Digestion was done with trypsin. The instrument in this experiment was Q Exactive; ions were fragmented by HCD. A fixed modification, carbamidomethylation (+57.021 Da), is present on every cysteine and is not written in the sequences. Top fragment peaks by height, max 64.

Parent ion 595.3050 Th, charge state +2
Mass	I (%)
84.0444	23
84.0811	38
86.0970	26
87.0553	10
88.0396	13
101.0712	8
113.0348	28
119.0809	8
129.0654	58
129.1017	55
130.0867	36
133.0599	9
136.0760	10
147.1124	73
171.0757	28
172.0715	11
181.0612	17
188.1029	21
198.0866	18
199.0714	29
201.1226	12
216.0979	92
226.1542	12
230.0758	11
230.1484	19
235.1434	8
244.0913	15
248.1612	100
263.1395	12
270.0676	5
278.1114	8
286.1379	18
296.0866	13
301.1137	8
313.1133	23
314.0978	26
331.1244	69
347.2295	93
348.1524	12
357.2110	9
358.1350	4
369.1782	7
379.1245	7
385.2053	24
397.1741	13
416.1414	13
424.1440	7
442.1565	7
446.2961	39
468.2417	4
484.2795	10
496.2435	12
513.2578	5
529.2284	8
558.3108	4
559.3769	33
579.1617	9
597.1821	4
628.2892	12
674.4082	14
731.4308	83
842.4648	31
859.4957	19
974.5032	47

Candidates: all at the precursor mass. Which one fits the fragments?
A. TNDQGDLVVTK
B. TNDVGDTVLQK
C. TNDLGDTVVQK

Chosen: A (TNDQGDLVVTK). Per candidate, the matched b and y ions number 11 for A, 5 for B and 5 for C.

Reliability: very strong, 99%
Assignments: {"Imm-Q-NH3": 84.0444, "Imm-K-NH3": 84.0811, "Imm-L/I": 86.0970, "Imm-N": 87.0553, "Imm-D": 88.0396, "Imm-Q": 101.0712, "y1-H2O": 129.1017, "y1-NH3": 130.0867, "y1": 147.1124, "a2": 188.1029, "b2-H2O": 198.0866, "b2-NH3": 199.0714, "internal-VT": 201.1226, "b2": 216.0979, "internal-ND": 230.0758, "y2-H2O": 230.1484, "internal-DQ": 244.0913, "y2": 248.1612, "internal-GDL": 286.1379, "internal-DQG": 301.1137, "b3-H2O": 313.1133, "b3-NH3": 314.0978, "b3": 331.1244, "y3": 347.2295, "y7-H2O++": 357.2110, "internal-NDQ": 358.1350, "internal-GDLV": 385.2053, "internal-DQGD": 416.1414, "b4-NH3": 442.1565, "y4": 446.2961, "y5": 559.3769, "y6": 674.4082, "y7": 731.4308, "y8-NH3": 842.4648, "y8": 859.4957, "y9": 974.5032}